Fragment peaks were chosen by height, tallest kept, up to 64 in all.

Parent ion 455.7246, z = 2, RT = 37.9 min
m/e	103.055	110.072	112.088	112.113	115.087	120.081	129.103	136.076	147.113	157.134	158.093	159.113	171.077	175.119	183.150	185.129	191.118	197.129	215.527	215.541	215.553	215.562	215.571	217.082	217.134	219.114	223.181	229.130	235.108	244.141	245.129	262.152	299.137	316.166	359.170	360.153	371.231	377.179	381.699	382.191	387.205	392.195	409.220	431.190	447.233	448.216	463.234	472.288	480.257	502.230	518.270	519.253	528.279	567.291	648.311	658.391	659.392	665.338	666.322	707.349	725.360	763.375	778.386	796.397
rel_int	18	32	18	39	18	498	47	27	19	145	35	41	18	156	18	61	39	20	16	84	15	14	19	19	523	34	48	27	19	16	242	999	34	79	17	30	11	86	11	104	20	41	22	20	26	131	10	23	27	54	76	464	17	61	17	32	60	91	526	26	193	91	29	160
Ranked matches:
* FPAEGYAR [75%]
Observed mass: 909.435 Da
Peak labels: 112.088 -> imm. R-NH3, 120.081 -> imm. F, 136.076 -> imm. Y, 158.093 -> y1-NH3, 175.119 -> y1, 217.134 -> a2, 229.130 -> y2-NH3, 235.108 -> int YA, 245.129 -> b2, 316.166 -> b3, 382.191 -> y7++, 392.195 -> y3-NH3, 409.220 -> y3, 502.230 -> b5, 648.311 -> y6-H2O, 666.322 -> y6, 763.375 -> y7
Likely also present: FPFAANSR [z=2] - 262.152 -> y2, 447.233 -> y4, 463.234 -> b4, 518.270 -> y5, 665.338 -> y6

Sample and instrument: Sample details: material: SDS-PAGE gel band of immunoprecipitate; treatment: immunoprecipitation with monoclonal antibody; extract: antibody pull-down, in-gel digest. The digest was prepared with trypsin. The peptide ions were fragmented by HCD.